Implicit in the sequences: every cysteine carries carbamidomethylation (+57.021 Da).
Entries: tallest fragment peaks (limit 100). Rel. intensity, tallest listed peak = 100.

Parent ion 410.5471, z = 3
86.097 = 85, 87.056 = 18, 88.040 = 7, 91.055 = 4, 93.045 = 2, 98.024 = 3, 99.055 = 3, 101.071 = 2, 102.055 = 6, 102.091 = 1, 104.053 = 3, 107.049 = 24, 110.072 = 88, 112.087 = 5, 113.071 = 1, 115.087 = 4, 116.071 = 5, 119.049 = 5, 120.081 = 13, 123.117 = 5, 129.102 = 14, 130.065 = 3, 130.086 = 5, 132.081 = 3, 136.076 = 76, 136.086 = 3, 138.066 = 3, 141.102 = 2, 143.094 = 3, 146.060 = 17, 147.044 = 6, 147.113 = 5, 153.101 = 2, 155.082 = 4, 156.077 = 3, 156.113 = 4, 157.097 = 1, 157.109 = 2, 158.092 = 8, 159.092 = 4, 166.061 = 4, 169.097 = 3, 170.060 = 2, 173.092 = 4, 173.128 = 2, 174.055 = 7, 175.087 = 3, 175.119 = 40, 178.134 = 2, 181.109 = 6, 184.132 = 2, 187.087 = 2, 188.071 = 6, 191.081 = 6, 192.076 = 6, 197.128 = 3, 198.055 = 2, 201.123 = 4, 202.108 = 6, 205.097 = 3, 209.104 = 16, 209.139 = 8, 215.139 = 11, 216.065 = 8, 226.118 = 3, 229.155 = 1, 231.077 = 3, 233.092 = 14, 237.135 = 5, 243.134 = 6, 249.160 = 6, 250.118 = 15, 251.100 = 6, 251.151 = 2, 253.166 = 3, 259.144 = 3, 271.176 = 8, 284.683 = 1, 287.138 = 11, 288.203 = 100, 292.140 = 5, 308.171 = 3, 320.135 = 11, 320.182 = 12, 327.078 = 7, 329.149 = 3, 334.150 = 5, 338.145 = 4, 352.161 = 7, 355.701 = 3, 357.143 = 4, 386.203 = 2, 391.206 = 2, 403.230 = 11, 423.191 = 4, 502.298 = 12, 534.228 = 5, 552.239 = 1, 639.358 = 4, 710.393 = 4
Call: NYLEAHVDLR (very high, 99%)
Formula: C54H84N16O17; Theoretical neutral mass: 1228.6200 Da; Explained intensity: 64%; From protein: Polycystin-1 (PKD1, P98161); Protein positions: 2167-2176; Protein's organism: Homo sapiens; Residues whose order the peaks leave open: N1-E4
Peak labels: imm L/I at 86.10 | a1 at 87.06 | imm D at 88.04 | imm E at 102.06 | imm H at 110.07 | imm R-NH3 at 112.09 | imm Y at 136.08 | y1-H2O at 157.11 | y1-NH3 at 158.09 | y1 at 175.12 | internal AH-CO at 181.11 | internal AH at 209.10 | internal HV-CO at 209.14 | internal LE-CO at 215.14 | internal HV at 237.14 | internal LE at 243.13 | a2 at 250.12 | y2-NH3 at 271.18 | y2 at 288.20 | internal AHV at 308.17 | internal EAH-H2O at 320.14 | y5++ at 320.18 | internal EAH at 338.15 | internal HVD at 352.16 | y6++ at 355.70 | y3-NH3 at 386.20 | y3 at 403.23 | y4 at 502.30 | y5 at 639.36 | y6 at 710.39

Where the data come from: The biological source of the sample is Homo sapiens. Sample conditions: material: urinary exosomes. For digestion, trypsin was used. Fragmentation technique: HCD.